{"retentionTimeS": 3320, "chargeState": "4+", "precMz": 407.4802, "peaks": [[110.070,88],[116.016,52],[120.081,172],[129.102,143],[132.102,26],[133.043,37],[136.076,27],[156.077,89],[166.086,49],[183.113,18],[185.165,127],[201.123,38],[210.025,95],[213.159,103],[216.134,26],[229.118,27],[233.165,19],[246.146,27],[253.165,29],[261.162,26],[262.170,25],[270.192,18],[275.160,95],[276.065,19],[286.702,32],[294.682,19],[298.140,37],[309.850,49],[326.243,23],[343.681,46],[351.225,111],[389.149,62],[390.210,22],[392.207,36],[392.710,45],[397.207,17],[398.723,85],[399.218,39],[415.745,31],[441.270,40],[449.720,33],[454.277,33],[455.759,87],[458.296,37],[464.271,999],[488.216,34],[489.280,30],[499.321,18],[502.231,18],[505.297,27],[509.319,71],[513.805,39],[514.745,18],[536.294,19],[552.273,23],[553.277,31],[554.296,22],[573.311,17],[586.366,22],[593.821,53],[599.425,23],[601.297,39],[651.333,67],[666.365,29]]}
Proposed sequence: LVLDC(cam)VPEERRKL (0.99)
Modified residues: carbamidomethylation on C5
Elemental formula: C70H123N21O21S
Mass error: -0.4 ppm
Share of listed intensity explained: 53%
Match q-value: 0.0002
Protein: Transcription elongation regulator 1 (TCERG1, O14776)
Location: 1058-1070
Protein's organism: Homo sapiens
Observed mass: 1625.892 Da
Annotated peaks: y1 = 132.102 | Imm-C(cam) = 133.043 | a2 = 185.165 | LD-CO internal = 201.123 | b2 = 213.159 | LD internal = 229.118 | DC(cam) internal = 276.065 | y4^2 = 286.702 | y7^3 = 309.850 | b3 = 326.243 | y5^2 = 351.225 | LDC(cam) internal = 389.149 | y6^2 = 415.745 | b4 = 441.270 | y7-NH3^2 = 455.759 | y7^2 = 464.271 | VLDC(cam) internal = 488.216 | y8^2 = 513.805 | y9^2 = 593.821 | b5 = 601.297 | y10^2 = 651.333

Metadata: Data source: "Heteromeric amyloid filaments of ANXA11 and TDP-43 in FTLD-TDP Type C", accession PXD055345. Biological source: Homo sapiens. The digesting enzyme was chymotrypsin. Tandem mass spectra were obtained on Q Exactive Plus by means of HCD fragmentation.